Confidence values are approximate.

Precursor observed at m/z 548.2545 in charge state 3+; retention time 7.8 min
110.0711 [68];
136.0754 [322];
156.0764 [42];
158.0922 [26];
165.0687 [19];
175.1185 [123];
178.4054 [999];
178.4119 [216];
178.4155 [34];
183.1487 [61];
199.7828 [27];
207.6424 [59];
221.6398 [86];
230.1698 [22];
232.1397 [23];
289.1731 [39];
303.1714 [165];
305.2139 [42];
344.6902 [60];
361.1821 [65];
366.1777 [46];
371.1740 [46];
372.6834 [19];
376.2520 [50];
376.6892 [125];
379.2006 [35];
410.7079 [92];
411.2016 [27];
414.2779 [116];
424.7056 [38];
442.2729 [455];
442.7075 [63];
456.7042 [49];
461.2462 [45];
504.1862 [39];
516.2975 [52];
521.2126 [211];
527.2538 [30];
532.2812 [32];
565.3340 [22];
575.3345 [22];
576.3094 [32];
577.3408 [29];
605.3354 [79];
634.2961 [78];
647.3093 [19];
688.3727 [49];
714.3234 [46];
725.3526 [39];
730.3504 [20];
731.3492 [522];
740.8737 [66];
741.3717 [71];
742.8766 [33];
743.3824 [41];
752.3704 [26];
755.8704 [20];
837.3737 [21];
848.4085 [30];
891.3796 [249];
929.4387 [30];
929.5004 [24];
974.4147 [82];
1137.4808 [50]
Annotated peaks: 175.1185: y1, 361.1821: y3, 521.2126: y4, 634.2961: y5, 731.3492: y6, 366.1777: y6^2+, 891.3796: y7, 442.2729: b1, 221.6398: b1^2+, 605.3354: b2, 303.1714: b2^2+, 752.3704: b3, 376.6892: b3^2+, 456.7042: b4^2+, 158.0922: y1-NH3, 504.1862: y4-NH3, 714.3234: y6-NH3, 974.4147: y8-CH4SO, 1137.4808: y9-CH4SO, 688.3727: b3-CH4SO, 848.4085: b4-CH4SO, 414.2779: a1, 577.3408: a2, 371.1740: internal C[Carbamidomethyl]PI, 110.0711: immonium H, 136.0754: immonium Y, 305.2139: cleaved tag
Peptide matches:
- [TMTpro]-HYM[Oxidation]C[Carbamidomethyl]PIC[Carbamidomethyl]GER | very high, 99%
PTMs: a TMTpro tag on the N-terminus, oxidation on M3, carbamidomethylation on C4 and carbamidomethylation on C7 | Theoretical neutral mass: 1641.7386 Da | Precursor neutral mass: 1641.742 Da | Residues whose order the peaks leave open: G8-E9

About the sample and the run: The sample under study is from Homo sapiens. Cells lysed in 8 M urea/EPPS, reduced (TCEP), alkylated (iodoacetamide), methanol-chloroform precipitated, trypsin digested, TMT labelled and fractionated; analysed on Orbitrap Fusion Lumos. Digestion: trypsin. Note that the data were acquired on Orbitrap Fusion Lumos with HCD fragmentation.